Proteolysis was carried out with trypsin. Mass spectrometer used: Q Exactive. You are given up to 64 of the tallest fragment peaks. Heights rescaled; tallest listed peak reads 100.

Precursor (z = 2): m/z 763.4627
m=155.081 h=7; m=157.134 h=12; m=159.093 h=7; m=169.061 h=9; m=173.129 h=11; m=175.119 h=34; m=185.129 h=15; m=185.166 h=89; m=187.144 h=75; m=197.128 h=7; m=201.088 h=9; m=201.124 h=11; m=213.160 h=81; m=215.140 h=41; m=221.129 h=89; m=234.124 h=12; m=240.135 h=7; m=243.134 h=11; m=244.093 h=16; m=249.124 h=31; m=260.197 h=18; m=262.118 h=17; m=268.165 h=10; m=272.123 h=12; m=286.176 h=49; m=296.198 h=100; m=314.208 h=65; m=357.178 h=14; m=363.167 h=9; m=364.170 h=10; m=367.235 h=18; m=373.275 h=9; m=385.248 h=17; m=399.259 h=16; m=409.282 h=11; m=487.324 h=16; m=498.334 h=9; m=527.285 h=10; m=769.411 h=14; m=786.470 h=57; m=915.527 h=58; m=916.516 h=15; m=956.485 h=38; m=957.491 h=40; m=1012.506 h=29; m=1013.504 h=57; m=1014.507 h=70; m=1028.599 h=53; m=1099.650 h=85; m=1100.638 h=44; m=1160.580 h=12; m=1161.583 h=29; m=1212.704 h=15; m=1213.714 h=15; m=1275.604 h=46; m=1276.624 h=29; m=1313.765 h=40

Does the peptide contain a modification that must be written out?
No reportable modification.

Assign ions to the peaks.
{"157.134": "int(IA-CO)", "173.129": "int(VT-CO)", "185.129": "int(IA)", "185.166": "a2", "187.144": "int(TI-CO)", "197.128": "int(TI-H2O)", "201.124": "int(VT)", "213.160": "b2", "215.140": "int(TI)", "243.134": "int(LE)", "244.093": "int(EN)", "260.197": "y2", "268.165": "int(TIA-H2O)", "286.176": "int(TIA)", "296.198": "b3-H2O", "314.208": "b3", "357.178": "int(LEN)", "373.275": "y3", "385.248": "int(VTIA)", "399.259": "int(TIAL)", "409.282": "b4-H2O", "487.324": "y4", "498.334": "b5", "786.470": "y7", "915.527": "y8", "1028.599": "y9", "1099.650": "y10", "1212.704": "y11", "1213.714": "y11 isotope", "1313.765": "y12"}

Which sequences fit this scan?
IVTIALEGLENILK
Probability correct: 99%

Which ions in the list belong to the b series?
b2, b3 and b5.